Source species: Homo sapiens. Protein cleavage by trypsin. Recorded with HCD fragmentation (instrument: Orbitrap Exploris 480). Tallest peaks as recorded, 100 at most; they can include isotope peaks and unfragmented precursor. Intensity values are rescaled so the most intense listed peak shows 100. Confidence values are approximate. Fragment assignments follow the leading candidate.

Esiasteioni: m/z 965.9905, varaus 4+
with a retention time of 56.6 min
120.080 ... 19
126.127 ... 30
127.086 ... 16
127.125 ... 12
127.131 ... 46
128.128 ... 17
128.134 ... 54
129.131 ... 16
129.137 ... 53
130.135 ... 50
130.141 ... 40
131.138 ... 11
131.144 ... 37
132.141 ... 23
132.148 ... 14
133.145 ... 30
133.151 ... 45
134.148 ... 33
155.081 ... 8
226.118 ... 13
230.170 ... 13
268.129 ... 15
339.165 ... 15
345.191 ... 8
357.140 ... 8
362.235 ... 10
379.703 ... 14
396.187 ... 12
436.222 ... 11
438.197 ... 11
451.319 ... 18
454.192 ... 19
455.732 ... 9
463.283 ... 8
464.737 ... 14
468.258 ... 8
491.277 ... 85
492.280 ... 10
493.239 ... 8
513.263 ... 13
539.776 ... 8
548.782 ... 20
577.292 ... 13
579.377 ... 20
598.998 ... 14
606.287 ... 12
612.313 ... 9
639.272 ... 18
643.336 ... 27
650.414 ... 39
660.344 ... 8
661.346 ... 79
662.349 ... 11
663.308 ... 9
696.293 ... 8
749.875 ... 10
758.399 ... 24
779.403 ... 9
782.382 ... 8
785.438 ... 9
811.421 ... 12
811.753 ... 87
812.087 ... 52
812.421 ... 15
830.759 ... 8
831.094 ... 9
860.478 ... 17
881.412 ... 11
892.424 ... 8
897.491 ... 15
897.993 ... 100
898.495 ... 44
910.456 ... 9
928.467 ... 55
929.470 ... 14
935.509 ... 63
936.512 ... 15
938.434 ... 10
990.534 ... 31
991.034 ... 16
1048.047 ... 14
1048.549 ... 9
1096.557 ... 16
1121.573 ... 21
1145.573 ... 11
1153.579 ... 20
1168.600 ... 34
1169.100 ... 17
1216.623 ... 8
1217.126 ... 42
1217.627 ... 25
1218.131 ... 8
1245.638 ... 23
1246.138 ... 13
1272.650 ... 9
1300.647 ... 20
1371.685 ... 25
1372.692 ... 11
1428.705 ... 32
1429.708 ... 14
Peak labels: y1 451.319, y3 579.377, y4 650.414, y7 935.509, y7^2 468.258, y9 1121.573, y13^2 897.993, y13^3 598.998, y15^2 990.534, y16^2 1048.047, y19^2 1168.600, y19^3 779.403, y20^2 1217.126, y20^3 811.753, y21^2 1245.638, y21^3 830.759, b1 362.235, b2 491.277, b4 661.346, b5 758.399, b7 928.467, b9 1096.557, b10 1153.579, b11 1300.647, b12 1371.685, b13 1428.705, y22-NH3^2 1272.650, b4-H2O 643.336, b7-H2O 910.456, a2 463.283, int(GP-CO) 127.086, int(GP) 155.081, int(GPA) 226.118, int(P[Oxidation]GP) 268.129, int(P[Oxidation]GPA) 339.165, int(P[Oxidation]GAD) 357.140, int(P[Oxidation]GPAG) 396.187, int(PP[Oxidation]GPA) 436.222, int(P[Oxidation]GPP[Oxidation]G) 438.197, int(PP[Oxidation]GAD) 454.192, int(PP[Oxidation]GPAG) 493.239, int(P[Oxidation]GAK[TMTpro]GE) 860.478, Imm-F 120.080, reporter ion 126.127, reporter ion 127.125, reporter ion 127.131, reporter ion 128.128, reporter ion 128.134, reporter ion 129.131, reporter ion 129.137, reporter ion 130.135, reporter ion 130.141, reporter ion 131.138, reporter ion 131.144, reporter ion 132.141, reporter ion 132.148, reporter ion 133.145, reporter ion 133.151, reporter ion 134.148, b2 isotope 492.280, b4 isotope 662.349, y20^3 isotope 812.087, y20^3 2nd isotope 812.421, y21^3 isotope 831.094, y13^2 isotope 898.495, b7 isotope 929.470, y7 isotope 936.512, y15^2 isotope 991.034, y16^2 isotope 1048.549, y19^2 isotope 1169.100, y20^2 isotope 1217.627, y20^2 2nd isotope 1218.131, y21^2 isotope 1246.138, b12 isotope 1372.692, b13 isotope 1429.708
Possible peptides:
#1 [TMTpro]-GEP[Oxidation]GPP[Oxidation]GPAGFAGPP[Oxidation]GADGQP[Oxidation]GAK[TMTpro]GEP[Oxidation]GDAGAK[TMTpro] (prob. 75%)
Measured neutral mass: 3859.933 Da